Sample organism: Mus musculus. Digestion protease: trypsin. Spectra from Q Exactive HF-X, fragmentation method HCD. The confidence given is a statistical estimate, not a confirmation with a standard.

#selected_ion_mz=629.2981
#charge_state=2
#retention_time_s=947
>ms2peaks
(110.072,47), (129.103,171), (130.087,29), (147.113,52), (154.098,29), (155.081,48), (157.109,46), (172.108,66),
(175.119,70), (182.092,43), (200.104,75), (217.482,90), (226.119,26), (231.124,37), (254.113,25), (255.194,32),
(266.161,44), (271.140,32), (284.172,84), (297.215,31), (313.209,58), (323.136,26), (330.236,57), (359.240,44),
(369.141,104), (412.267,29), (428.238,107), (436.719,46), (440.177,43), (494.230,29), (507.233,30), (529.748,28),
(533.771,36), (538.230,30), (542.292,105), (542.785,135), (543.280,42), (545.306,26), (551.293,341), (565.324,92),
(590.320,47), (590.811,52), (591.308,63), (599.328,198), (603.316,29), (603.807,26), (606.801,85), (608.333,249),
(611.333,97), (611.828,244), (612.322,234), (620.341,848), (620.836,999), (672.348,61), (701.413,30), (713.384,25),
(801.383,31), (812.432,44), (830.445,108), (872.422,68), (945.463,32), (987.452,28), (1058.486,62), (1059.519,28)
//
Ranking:
- QAADAEMEKHK (prob. 99%)
Chemical formula: C51H84N16O19S; Calculated mass: 1256.5819 Da; Matched intensity: 19%; Protein match: Plectin (Plec, Q9QXS1); Location: 2306-2316; Organism: Mus musculus; Order taken from the database: Q1-A2, M7-E8
Annotated peaks: 129.10 y1-H2O, 369.14 b4-NH3, 284.17 y2, 200.10 b2, 872.42 y7, 172.11 a2, 1058.49 y9, 672.35 y5, 147.11 y1, 110.07 immonium H, 436.72 y7 2+, 266.16 y2-H2O, 440.18 b5-NH3, 182.09 b2-H2O, 271.14 b3, 801.38 y6, 494.23 y8 2+, 130.09 y1-NH3, 412.27 y3, 987.45 y8, 529.75 y9 2+, 254.11 b3-NH3